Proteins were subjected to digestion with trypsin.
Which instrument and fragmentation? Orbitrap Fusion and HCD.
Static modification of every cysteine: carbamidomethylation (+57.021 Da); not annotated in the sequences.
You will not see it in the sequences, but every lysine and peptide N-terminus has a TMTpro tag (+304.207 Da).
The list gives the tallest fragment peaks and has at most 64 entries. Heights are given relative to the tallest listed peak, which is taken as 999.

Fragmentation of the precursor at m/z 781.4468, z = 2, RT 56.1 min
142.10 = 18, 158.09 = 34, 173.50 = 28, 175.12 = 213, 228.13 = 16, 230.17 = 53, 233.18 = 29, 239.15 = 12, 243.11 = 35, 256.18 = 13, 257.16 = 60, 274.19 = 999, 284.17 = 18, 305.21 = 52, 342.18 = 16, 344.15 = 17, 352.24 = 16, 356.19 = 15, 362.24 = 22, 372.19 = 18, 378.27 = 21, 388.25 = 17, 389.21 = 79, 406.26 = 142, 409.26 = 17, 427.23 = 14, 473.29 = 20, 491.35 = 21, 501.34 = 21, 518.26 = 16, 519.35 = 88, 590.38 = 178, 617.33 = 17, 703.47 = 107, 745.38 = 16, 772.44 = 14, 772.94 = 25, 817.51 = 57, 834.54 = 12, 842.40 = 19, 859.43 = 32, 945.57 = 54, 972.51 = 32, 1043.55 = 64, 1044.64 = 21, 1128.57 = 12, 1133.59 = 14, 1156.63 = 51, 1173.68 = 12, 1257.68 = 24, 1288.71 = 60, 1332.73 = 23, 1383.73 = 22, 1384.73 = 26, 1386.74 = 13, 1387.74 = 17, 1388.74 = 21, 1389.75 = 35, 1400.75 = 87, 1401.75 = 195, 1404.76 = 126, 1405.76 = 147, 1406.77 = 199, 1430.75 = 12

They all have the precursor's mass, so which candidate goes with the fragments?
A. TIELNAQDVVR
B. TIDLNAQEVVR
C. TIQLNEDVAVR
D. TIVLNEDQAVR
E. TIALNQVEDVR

The peptide is TIALNQVEDVR (E). The matched b and y ions number 7 for A, 7 for B, 7 for C, 8 for D and 19 for E.

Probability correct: 99%
Marked peaks: y1-NH3 (158.09), y1 (175.12), int(LN) (228.13), int(NQ) (243.11), y2-H2O (256.18), y2-NH3 (257.16), y2 (274.19), whole tag (305.21), int(NQV) (342.18), int(VED) (344.15), int(LNQ) (356.19), y3-NH3 (372.19), a1 (378.27), y3 (389.21), b1 (406.26), int(ALNQ) (427.23), a2 (491.35), b2-H2O (501.34), y4 (518.26), b2 (519.35), b3 (590.38), y5 (617.33), b4 (703.47), y6 (745.38), precursor-H2O^2 (772.44), precursor-NH3^2 (772.94), b5 (817.51), y7-NH3 (842.40), y7 (859.43), b6 (945.57), y8 (972.51), y9 (1043.55), b7 (1044.64), y10 (1156.63), b8 (1173.68), b9 (1288.71)